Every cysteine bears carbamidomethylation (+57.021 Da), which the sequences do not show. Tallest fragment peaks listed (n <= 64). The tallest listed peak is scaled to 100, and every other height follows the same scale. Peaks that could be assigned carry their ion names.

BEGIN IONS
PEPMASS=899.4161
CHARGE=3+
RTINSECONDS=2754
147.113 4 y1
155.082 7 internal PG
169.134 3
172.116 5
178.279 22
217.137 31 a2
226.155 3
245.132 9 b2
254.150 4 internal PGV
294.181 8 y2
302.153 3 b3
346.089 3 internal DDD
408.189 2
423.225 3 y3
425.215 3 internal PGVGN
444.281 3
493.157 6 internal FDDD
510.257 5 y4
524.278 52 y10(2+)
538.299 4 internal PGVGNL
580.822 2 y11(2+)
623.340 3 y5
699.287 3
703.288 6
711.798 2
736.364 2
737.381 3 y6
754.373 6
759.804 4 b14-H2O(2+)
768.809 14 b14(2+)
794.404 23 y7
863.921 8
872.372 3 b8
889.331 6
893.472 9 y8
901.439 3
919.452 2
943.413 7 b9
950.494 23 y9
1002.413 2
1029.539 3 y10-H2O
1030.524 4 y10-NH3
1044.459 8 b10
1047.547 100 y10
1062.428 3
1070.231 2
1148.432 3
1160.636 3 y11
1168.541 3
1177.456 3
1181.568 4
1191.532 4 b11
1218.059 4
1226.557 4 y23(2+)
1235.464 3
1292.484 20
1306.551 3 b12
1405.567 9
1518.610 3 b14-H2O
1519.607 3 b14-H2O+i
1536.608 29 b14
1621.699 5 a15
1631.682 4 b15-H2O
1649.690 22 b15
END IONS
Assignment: MLGSCVSHATFDDDLPGVGNLSEFK
Estimated confidence: confident, 99%
Alternative assignments: none in contention
Elemental formula: C116H178N30O40S2; Theoretical neutral mass: 2695.2258 Da; Mass error: +0.2 ppm; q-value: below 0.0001; Source protein: Centrosome-associated protein 350 (CEP350, Q5VT06); Residues: 896-920

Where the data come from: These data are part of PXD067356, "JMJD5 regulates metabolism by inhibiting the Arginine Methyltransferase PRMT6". Species listed for the study: Homo sapiens and Mus musculus. The sample: genotype: JMJD5 wild type. Protein cleavage by trypsin. Instrument = Orbitrap Fusion Lumos; fragmentation = HCD.